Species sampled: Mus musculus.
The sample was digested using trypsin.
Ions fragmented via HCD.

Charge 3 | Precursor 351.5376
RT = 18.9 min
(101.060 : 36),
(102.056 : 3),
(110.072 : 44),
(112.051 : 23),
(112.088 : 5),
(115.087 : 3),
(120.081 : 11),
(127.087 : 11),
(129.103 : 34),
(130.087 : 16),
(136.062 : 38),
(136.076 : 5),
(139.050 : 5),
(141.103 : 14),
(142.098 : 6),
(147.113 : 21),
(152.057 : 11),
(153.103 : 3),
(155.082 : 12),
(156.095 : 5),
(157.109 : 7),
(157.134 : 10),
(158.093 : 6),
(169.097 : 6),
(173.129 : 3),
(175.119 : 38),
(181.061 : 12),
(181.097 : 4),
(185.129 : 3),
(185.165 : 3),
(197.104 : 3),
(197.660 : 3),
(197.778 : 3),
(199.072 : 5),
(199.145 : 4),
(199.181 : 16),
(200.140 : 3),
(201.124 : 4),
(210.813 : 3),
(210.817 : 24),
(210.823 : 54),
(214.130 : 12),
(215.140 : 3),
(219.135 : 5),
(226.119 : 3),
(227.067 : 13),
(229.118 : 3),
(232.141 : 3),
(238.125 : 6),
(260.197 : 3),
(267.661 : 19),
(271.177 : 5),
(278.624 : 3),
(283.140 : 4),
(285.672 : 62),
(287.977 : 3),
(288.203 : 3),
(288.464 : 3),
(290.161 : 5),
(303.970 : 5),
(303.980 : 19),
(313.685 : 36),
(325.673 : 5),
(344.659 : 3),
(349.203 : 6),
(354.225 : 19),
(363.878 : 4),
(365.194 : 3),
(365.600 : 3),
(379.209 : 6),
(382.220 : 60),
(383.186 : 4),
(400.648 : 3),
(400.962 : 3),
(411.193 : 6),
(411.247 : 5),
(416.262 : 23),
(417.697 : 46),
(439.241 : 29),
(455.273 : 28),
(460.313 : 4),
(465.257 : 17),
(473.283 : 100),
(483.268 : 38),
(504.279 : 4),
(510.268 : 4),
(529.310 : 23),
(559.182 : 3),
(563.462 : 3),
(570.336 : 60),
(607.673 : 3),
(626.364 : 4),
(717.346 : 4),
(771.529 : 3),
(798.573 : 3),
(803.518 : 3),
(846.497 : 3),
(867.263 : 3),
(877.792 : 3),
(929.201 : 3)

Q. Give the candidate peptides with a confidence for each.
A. RGPATPGGALR (0.99)

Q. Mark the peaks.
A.
ion	m/z
imm. R-NH3	112.088
b3^2	156.095
y1-H2O	157.109
y1-NH3	158.093
y1	175.119
b2-NH3	197.104
b2	214.130
internal GPA	226.119
y2-NH3	271.177
internal PGGA	283.140
y6^2	285.672
y2	288.203
a4	354.225
b4-NH3	365.194
b4	382.220
y4	416.262
a5	455.273
b5-H2O	465.257
y5	473.283
b5	483.268
y6	570.336